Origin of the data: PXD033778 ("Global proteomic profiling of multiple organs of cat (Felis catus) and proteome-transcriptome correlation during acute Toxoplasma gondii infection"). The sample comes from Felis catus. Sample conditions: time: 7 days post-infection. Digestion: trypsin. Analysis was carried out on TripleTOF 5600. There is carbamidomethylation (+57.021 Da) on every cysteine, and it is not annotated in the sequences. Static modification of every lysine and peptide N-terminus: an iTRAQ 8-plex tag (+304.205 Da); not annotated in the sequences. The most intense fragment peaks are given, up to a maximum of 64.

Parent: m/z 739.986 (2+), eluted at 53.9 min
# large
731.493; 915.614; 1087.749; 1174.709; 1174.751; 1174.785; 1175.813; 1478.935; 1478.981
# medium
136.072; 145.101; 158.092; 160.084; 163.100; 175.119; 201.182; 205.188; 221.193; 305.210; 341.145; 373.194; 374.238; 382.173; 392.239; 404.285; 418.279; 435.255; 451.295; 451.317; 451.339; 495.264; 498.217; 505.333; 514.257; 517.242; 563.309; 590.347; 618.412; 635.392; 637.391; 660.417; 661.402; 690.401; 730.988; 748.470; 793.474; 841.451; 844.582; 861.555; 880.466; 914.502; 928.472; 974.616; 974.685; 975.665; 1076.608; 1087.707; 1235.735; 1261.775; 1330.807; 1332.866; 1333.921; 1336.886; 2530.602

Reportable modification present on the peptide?
No modification to report.

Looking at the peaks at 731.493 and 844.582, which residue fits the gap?
The residue matching the gap of 113.089 is leucine or isoleucine (L/I), residue mass 113.084.

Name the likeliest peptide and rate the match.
{"SLLLLAYLIR": 0.99}

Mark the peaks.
{"175.119": "y1", "635.392": "y5", "748.470": "y6", "861.555": "y7", "1087.707": "y9", "392.239": "b1", "505.333": "b2", "618.412": "b3", "731.493": "b4", "844.582": "b5", "915.614": "b6", "158.092": "y1-NH3", "730.988": "precursor-H2O²⁺", "305.210": "whole tag"}

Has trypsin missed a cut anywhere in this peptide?
The peptide contains none.

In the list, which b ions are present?
b1, b2, b3, b4, b5 and b6.

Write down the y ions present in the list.
y1, y5, y6, y7 and y9.